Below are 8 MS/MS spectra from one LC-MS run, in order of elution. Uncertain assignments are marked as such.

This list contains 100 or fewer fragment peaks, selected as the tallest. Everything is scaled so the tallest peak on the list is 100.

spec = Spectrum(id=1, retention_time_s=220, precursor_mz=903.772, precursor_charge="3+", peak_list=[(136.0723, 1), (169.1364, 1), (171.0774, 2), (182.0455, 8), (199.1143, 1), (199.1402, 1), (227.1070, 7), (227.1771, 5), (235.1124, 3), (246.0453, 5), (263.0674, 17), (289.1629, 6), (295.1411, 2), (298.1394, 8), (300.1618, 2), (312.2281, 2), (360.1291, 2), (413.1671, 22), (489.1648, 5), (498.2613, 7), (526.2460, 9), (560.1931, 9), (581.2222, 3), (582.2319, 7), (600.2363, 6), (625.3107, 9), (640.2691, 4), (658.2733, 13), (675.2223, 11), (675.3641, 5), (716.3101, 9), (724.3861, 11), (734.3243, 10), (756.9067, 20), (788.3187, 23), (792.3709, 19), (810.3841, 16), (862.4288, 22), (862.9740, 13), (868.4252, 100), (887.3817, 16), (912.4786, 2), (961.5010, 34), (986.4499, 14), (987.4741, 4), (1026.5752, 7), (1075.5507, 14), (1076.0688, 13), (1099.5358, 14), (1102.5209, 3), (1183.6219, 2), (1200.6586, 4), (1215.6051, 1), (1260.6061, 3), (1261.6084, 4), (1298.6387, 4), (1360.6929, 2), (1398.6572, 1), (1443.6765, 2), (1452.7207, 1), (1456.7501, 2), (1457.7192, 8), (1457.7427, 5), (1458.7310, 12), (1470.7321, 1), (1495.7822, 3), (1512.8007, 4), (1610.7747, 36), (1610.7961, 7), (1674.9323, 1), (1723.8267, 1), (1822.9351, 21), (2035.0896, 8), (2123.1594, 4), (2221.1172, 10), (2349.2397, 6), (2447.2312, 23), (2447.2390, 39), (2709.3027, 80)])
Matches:
1. DM[+15.9949]PEADIVVLPAGSPVTLDFRT[+79.9663]NR [85%]
2. DM[+15.9949]PEADIVVLPAGSPVT[+79.9663]LDFRTNR [10%]
Calculated monoisotopic mass: 2708.2881 Da
Fragment annotation under the best match:
289.1629 y2 +NR
1102.5209 y8
1298.6387 y10 +PV
1610.7747 y14
1723.8267 y15 +L
862.4288 y15(2+)
1822.9351 y16 +V
961.5010 y17(2+) +V
2035.0896 y18 +I
1075.5507 y19(2+) +D
2221.1172 y20 +A
2447.2312 y22 +PE
263.0674 b2 +DM[+15.9949]
360.1291 b3 +P
489.1648 b4 +E
560.1931 b5 +A
675.2223 b6 +D
788.3187 b7 +I
887.3817 b8 +V
986.4499 b9 +V
1099.5358 b10 +L
675.3641 y5-H3PO4
1200.6586 y10-H3PO4
1512.8007 y14-H3PO4
756.9067 y14-H3PO4(2+)
862.9740 y16-H3PO4(2+)
1026.5752 y19-H3PO4(2+)
2123.1594 y20-H3PO4
2349.2397 y22-H3PO4
1215.6051 y22-NH3(2+)
2709.3027 parent
298.1394 int. PEA
312.2281 int. IVV
413.1671 int. PEAD

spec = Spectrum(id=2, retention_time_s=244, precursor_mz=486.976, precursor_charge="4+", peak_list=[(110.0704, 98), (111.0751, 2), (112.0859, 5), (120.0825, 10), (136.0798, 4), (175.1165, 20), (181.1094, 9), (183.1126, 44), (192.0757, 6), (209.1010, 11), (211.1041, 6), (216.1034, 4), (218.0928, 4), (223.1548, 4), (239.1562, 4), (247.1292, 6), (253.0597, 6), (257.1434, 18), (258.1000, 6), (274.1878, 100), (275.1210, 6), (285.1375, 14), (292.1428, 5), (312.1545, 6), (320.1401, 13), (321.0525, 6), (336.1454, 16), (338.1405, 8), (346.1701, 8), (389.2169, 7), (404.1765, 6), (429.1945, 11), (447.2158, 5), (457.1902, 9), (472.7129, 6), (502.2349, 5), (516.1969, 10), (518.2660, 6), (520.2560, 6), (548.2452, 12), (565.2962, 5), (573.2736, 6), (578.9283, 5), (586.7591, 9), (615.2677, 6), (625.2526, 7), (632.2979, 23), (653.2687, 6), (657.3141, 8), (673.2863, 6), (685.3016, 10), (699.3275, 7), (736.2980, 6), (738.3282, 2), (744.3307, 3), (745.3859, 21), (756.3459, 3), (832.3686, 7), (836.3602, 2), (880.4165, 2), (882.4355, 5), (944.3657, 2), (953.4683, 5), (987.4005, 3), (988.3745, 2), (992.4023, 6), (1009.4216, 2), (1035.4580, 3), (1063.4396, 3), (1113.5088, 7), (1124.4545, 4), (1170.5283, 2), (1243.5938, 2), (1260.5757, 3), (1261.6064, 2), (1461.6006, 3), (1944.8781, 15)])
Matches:
1. [-17.0265]-QVEAHHFC[+57.0215]AHLNEDVR [99%]
Calculated monoisotopic mass: 1943.8697 Da
Fragment annotation:
175.1165 y1 +R
274.1878 y2 +V
389.2169 y3 +D
518.2660 y4 +E
632.2979 y5 +N
745.3859 y6 +L
882.4355 y7 +H
953.4683 y8 +A
1113.5088 y9 +C[+57.0215]
1260.5757 y10 +F
699.3275 y11(2+) +H
578.9283 y14(3+) +EAH
211.1041 b2 +[-17.0265]-QV
548.2452 b5 +EAH
685.3016 b6 +H
832.3686 b7 +F
992.4023 b8 +C[+57.0215]
1063.4396 b9 +A
836.3602 b14(2+)
615.2677 y5-NH3
183.1126 a2
312.1545 a3
1944.8781 parent
181.1094 int. AH-CO
209.1010 int. AH
110.0704 Imm-H
112.0859 Imm-R-NH3
120.0825 Imm-F
111.0751 Imm-H 13C

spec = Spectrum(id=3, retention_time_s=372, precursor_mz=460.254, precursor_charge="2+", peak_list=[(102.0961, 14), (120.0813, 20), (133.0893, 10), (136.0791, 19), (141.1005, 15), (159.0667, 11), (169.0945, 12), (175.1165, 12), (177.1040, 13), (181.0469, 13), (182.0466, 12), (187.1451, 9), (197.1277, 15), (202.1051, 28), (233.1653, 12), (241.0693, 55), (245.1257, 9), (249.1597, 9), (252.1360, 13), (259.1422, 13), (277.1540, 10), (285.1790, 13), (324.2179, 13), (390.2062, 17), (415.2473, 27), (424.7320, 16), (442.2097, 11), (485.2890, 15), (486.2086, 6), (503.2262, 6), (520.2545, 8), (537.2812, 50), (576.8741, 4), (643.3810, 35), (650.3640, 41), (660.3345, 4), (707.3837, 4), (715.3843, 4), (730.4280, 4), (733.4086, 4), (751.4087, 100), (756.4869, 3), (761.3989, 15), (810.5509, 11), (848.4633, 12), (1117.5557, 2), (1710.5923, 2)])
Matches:
1. APTLFNTR [99%]
Calculated monoisotopic mass: 918.4923 Da
Fragment annotation:
175.1165 y1 +R
390.2062 y3 +NT
537.2812 y4 +F
650.3640 y5 +L
751.4087 y6 +T
848.4633 y7 +P
424.7320 y7(2+)
169.0945 b2 +AP
259.1422 y2-NH3
520.2545 y4-NH3
733.4086 y6-H2O
252.1360 b3-H2O
141.1005 a2
120.0813 Imm-F

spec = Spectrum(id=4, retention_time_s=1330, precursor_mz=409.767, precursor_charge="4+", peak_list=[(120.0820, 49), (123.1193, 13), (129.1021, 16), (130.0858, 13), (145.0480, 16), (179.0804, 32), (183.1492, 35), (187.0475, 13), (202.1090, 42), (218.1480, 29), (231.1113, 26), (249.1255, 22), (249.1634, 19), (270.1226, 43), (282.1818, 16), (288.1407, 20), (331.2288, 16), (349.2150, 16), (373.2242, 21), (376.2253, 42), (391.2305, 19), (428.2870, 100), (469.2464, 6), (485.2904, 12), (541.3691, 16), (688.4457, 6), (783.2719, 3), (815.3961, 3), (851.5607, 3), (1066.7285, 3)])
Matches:
1. KILKILSQNGIPLAK [90%]
Calculated monoisotopic mass: 1635.0447 Da
Fragment annotation:
218.1480 y2 +AK
331.2288 y3 +L
428.2870 y4 +P
541.3691 y5 +I
129.1021 y1-H2O
130.0858 y1-NH3
282.1818 int. PLA

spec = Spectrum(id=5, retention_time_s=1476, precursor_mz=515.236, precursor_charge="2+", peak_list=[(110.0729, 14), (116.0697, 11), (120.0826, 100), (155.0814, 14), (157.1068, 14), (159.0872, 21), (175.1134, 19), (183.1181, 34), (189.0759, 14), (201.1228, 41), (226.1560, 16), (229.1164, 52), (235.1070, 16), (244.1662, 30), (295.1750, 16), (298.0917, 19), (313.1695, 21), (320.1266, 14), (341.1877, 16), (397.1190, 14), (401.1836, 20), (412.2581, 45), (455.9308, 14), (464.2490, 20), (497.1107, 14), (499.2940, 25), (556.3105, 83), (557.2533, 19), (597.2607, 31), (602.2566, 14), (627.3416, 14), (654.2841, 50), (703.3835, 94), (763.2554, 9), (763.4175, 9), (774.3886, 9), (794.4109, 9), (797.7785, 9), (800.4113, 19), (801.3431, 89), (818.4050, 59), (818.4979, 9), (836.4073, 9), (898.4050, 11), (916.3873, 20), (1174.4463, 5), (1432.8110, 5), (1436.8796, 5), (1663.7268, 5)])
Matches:
1. LDFGSVS[+79.9663]PK [98%]
Calculated monoisotopic mass: 1028.4580 Da
Fragment annotation:
244.1662 y2 +PK
597.2607 y5 +SVS[+79.9663]
654.2841 y6 +G
801.3431 y7 +F
401.1836 y7(2+)
916.3873 y8 +D
229.1164 b2 +LD
226.1560 y2-H2O
412.2581 y4-H3PO4
499.2940 y5-H3PO4
556.3105 y6-H3PO4
703.3835 y7-H3PO4
818.4050 y8-H3PO4
201.1228 a2
120.0826 Imm-F

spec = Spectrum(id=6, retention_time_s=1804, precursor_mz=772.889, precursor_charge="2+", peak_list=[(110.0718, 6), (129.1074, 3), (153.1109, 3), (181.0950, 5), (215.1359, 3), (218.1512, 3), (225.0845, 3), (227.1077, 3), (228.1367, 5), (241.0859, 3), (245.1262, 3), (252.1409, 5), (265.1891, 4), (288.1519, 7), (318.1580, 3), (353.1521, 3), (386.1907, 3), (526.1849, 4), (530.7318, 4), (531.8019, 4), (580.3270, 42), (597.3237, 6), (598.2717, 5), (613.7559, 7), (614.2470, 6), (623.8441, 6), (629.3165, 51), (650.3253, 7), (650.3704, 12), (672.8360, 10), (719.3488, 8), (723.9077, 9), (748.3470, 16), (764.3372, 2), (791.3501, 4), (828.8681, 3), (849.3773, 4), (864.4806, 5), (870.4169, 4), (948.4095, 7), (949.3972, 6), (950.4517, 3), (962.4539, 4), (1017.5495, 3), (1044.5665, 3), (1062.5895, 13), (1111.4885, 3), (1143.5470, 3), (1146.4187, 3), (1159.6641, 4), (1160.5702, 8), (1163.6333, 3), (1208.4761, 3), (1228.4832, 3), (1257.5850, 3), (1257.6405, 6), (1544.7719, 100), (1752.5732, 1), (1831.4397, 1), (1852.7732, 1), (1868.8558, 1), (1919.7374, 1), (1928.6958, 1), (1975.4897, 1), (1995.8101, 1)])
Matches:
1. SLSPPTLTPSIS[+79.9663]HK [70%]
2. SLSPPTLTPS[+79.9663]ISHK [25%]
Fragment annotation under the best match:
748.3470 y6
849.3773 y7 +T
962.4539 y8 +L
1160.5702 y10 +PT
1257.6405 y11 +P
629.3165 y11(2+)
672.8360 y12(2+) +S
288.1519 b3 +SLS
650.3704 y6-H3PO4
864.4806 y8-H3PO4
1062.5895 y10-H3PO4
1143.5470 y10-NH3
531.8019 y10-H3PO4(2+)
1159.6641 y11-H3PO4
580.3270 y11-H3PO4(2+)
623.8441 y12-H3PO4(2+)
1163.6333 b12-H3PO4
723.9077 parent-H3PO4(2+)
1544.7719 parent
597.3237 int. PTLTPS
110.0718 Imm-H

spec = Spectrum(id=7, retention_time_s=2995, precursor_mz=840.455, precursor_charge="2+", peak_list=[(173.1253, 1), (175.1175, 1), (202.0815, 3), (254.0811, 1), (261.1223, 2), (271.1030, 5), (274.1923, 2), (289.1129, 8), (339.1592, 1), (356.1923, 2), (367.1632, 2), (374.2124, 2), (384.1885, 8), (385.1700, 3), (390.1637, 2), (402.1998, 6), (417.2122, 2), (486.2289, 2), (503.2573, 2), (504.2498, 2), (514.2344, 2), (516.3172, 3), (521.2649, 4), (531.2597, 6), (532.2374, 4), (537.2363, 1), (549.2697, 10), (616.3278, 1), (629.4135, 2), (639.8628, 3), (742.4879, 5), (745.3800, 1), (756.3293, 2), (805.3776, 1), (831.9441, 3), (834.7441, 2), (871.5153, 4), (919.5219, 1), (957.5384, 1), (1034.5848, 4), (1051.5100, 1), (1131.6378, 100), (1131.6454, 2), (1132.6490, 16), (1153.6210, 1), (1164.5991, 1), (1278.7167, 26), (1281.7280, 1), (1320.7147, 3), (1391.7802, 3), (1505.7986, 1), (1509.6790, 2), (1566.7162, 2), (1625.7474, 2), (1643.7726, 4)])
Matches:
1. SNSLFPYELIEIVR [75%]
2. SNSLFPYELLEIVR [25%]
Fragment annotation under the best match:
175.1175 y1 +R
274.1923 y2 +V
516.3172 y4 +EI
742.4879 y6 +LI
871.5153 y7 +E
1034.5848 y8 +Y
1131.6378 y9 +P
1278.7167 y10 +F
639.8628 y10(2+)
1391.7802 y11 +L
202.0815 b2 +SN
289.1129 b3 +S
402.1998 b4 +L
549.2697 b5 +F
1051.5100 b9
1164.5991 b10 +I
1505.7986 b13 +EIV
271.1030 b3-H2O
384.1885 b4-H2O
385.1700 b4-NH3
531.2597 b5-H2O
532.2374 b5-NH3
261.1223 a3
831.9441 parent-NH3(2+)
537.2363 int. FPYE
745.3800 int. PYELIE
1132.6490 y9 13C

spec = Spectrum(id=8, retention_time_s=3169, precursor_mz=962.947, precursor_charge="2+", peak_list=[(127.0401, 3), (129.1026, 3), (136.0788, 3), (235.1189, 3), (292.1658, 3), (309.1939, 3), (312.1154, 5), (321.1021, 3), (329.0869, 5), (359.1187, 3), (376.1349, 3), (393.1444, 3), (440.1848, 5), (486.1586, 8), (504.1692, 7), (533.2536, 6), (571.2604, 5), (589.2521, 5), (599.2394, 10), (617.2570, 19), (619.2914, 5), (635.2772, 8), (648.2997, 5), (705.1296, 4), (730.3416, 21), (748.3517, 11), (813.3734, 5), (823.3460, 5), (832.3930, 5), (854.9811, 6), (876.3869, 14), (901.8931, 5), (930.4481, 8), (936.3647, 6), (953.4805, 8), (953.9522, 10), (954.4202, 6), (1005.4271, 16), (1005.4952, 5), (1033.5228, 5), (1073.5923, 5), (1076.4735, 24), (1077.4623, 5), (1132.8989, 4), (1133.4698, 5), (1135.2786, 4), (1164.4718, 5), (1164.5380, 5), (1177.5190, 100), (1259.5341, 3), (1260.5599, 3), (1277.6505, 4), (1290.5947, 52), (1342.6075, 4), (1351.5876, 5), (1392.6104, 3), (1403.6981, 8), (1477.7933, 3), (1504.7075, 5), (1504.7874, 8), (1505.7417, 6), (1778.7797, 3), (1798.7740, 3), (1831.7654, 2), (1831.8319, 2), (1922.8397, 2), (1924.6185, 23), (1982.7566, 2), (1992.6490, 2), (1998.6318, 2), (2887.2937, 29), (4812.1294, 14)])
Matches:
1. ESGM[+15.9949]TLITAEDLDDAAEK [90%]
Calculated monoisotopic mass: 1923.8619 Da
Fragment annotation:
533.2536 y5
876.3869 y8 +DLD
1005.4271 y9 +E
1076.4735 y10 +A
1177.5190 y11 +T
1290.5947 y12 +I
1403.6981 y13 +L
635.2772 b6
748.3517 b7 +I
1392.6104 b13
1778.7797 b17
129.1026 y1-H2O
504.1692 b5-H2O
617.2570 b6-H2O
730.3416 b7-H2O
954.4202 parent-NH3(2+)
393.1444 int. SGM[+15.9949]T

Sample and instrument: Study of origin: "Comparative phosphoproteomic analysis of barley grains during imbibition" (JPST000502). Recorded for this sample: organism: Hordeum vulgare; strain: Golden Promise; material: embryo; extract: phosphopeptide enrichment (HAMMOC, titania). Cleaved with trypsin. Analysis was carried out on TripleTOF 5600.